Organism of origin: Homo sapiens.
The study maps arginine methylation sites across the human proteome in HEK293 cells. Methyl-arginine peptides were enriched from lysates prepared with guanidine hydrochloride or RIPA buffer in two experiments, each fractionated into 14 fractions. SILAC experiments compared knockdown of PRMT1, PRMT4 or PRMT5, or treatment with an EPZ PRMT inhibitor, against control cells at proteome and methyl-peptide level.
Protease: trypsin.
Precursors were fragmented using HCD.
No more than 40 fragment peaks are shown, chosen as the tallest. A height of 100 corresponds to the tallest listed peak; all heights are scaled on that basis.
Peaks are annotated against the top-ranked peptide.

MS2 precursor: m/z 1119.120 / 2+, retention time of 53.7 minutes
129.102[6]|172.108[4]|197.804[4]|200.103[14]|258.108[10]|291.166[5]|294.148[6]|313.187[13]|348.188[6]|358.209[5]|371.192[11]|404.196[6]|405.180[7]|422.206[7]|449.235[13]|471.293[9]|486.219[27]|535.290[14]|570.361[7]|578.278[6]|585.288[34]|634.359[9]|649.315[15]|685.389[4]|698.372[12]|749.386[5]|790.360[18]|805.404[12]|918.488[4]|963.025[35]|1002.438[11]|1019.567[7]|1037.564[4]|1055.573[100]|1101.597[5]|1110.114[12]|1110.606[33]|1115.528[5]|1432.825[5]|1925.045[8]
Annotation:
291.166: y3+
348.188: y4+
449.235: y5+
578.278: y6+
649.315: y7+
805.404: y9+
918.488: y10+
1925.045: y19+
963.025: y19++
1019.567: y20++
200.103: b2+
313.187: b3+
1432.825: b13+
129.102: y1-H2O+
172.108: a2+
1110.114: parent-H2O++
1110.606: parent-NH3++
Candidate: QAIPIGLQNRDIIGVAETGSGK
Match confidence: 0.90
Chemical formula: C96H165N29O32
Theoretical neutral mass: 2236.2175 Da
Explained intensity: 38%
Bonds covered: 9 of 21
Source protein: Probable ATP-dependent RNA helicase DDX23 (DDX23, Q9BUQ8)
Location: 420-441
Organism: Homo sapiens
Neutral mass: 2236.225 Da
Residues whose order the peaks leave open: Q1-A2, P4-I12, G14-V15, S20-K22